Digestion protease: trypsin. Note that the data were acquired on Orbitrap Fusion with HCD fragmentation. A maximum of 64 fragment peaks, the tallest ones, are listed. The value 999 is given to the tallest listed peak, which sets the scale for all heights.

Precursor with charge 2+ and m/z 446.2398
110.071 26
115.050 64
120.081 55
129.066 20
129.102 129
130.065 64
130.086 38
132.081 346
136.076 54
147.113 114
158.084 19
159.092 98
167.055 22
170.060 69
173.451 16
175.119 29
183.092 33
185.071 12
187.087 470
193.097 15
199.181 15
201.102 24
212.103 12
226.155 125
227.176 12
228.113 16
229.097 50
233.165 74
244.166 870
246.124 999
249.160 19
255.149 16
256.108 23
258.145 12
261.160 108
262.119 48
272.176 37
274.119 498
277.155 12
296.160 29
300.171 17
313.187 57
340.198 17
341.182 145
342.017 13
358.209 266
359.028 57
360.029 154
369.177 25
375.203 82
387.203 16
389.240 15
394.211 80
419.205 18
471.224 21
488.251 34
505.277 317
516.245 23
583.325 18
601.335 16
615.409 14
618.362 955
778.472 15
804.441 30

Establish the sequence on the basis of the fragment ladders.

Given a precursor m/z of 446.2398 and a charge of 2+, the neutral mass equals 890.465 Da.

y ladder, starting at 19.018 for water plus a proton, read from the C-terminus:
y1 147.113: +128.095 = K
y2 244.166: +97.053 = P
y3 358.209: +114.043 = N
y4 505.277: +147.068 = F
y5 618.362: +113.085 = L/I
y6 804.441: +186.079 = W
Difference between MH+ and the last y ion: 87.03 = S

b series (read from the N-terminus; start 1.007, a proton):
b2 274.119: +273.112 = tentatively C(+57.02) + L/I, or S + W, order unknown
b3 387.203: +113.084 = L/I

Matched peptide: SWLFNPK. Calculated mass: 890.465 Da. The mass differences alone cannot distinguish L from I.

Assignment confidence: 99%
Peak assignments: 147.113 = y1, 244.166 = y2, 358.209 = y3, 505.277 = y4, 618.362 = y5, 804.441 = y6, 274.119 = b2, 387.203 = b3, 129.102 = y1-H2O, 130.086 = y1-NH3, 226.155 = y2-H2O, 340.198 = y3-H2O, 341.182 = y3-NH3, 488.251 = y4-NH3, 601.335 = y5-NH3, 394.211 = y6-NH3++, 256.108 = b2-H2O, 246.124 = a2, 212.103 = internal NP, 233.165 = internal LF-CO, 261.160 = internal LF, 262.119 = internal FN, 272.176 = internal WL-CO, 300.171 = internal WL, 375.203 = internal LFN, 120.081 = imm. F, 159.092 = imm. W